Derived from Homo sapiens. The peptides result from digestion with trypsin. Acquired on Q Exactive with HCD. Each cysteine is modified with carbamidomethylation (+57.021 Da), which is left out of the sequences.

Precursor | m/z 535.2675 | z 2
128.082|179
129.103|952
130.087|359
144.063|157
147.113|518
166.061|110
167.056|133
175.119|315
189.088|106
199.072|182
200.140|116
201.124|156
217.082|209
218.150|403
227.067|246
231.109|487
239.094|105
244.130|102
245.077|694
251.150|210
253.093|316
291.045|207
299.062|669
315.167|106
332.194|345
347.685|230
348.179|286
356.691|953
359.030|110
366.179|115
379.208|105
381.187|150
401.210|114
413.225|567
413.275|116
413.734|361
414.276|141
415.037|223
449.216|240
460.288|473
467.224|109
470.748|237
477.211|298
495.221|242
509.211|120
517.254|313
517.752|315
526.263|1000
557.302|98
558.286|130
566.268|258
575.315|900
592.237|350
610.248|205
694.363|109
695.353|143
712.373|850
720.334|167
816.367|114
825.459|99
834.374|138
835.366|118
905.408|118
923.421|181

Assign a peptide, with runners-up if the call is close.
EDIHDKNAK
Reliability: 99%

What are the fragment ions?
y1 (147.113) | y2 (218.150) | y3 (332.194) | y4 (460.288) | y5 (575.315) | y6 (712.373) | y6++ (356.691) | y7 (825.459) | y8++ (470.748) | b2 (245.077) | b4 (495.221) | b5 (610.248) | b8 (923.421) | y1-H2O (129.103) | y1-NH3 (130.087) | y2-H2O (200.140) | y2-NH3 (201.124) | y3-NH3 (315.167) | y5-H2O (557.302) | y5-NH3 (558.286) | y6-H2O (694.363) | y6-NH3 (695.353) | y6-H2O++ (347.685) | y6-NH3++ (348.179) | b2-H2O (227.067) | b4-H2O (477.211) | b5-H2O (592.237) | b6-H2O (720.334) | b7-H2O (834.374) | b7-NH3 (835.366) | b8-H2O (905.408) | a2 (217.082) | a4 (467.224) | precursor-H2O++ (526.263) | internal-DK (244.130) | internal-IH (251.150) | internal-HD (253.093) | internal-DIH (366.179) | internal-HDK (381.187)

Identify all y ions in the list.
y1, y2, y3, y4, y5, y6, y7 and y8.

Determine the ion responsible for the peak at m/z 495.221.
That peak, m/z 495.221, is b4: the first 4 residues (EDIH), charge 1+.

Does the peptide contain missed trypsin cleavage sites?
Cleavage did not occur after K6; the total is 1.

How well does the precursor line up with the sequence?
The calculated m/z equals 535.2673; accordingly, the error equals +0.4 ppm.